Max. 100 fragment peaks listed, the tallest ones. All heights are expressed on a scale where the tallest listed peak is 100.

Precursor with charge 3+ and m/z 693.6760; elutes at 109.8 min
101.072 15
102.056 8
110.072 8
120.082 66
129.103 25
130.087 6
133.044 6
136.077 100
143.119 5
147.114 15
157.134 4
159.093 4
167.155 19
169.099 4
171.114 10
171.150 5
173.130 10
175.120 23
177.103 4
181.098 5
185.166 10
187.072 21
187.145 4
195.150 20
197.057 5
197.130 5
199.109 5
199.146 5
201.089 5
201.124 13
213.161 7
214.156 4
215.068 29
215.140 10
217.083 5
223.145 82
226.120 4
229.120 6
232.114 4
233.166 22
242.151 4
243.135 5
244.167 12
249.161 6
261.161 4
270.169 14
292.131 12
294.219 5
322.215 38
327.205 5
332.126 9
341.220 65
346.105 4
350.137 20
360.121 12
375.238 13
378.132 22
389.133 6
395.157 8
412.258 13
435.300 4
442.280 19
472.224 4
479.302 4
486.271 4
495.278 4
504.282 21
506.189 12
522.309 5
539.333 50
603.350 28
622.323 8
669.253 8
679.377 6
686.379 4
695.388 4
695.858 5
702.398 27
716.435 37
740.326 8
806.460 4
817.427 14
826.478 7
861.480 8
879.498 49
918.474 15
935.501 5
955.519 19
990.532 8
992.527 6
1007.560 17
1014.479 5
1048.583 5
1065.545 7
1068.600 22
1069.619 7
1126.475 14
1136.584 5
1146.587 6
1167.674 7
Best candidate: PTKPMC(+57.02)VEAFTDYPPLGR
Reliability: 0.99
Alternative assignments: nothing close
Modifications: carbamidomethylation on C6
Error: +4.6 ppm
Backbone bonds with an ion: 10 of 17
Peptide ends: one end was not made by the enzyme
Fragment assignments: 102.056 -> imm E, 120.082 -> imm F, 133.044 -> imm C(cam), 136.077 -> imm Y, 171.114 -> a2, 175.120 -> y1, 181.098 -> b2-H2O, 199.109 -> b2, 270.169 -> y5^2, 327.205 -> b3, 389.133 -> PMC(+57.02) internal, 442.280 -> y4, 472.224 -> b8^2, 522.309 -> y5-NH3, 539.333 -> y5, 702.398 -> y6, 817.427 -> y7, 918.474 -> y8, 1014.479 -> b9, 1065.545 -> y9, 1136.584 -> y10

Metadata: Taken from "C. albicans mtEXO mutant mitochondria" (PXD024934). The sample originates from Candida albicans. Recorded for this sample: material: isolated mitochondria; extract: FASP trypsin digest. The proteins had been digested by trypsin. Note that the data were acquired on LTQ Orbitrap Elite with HCD fragmentation.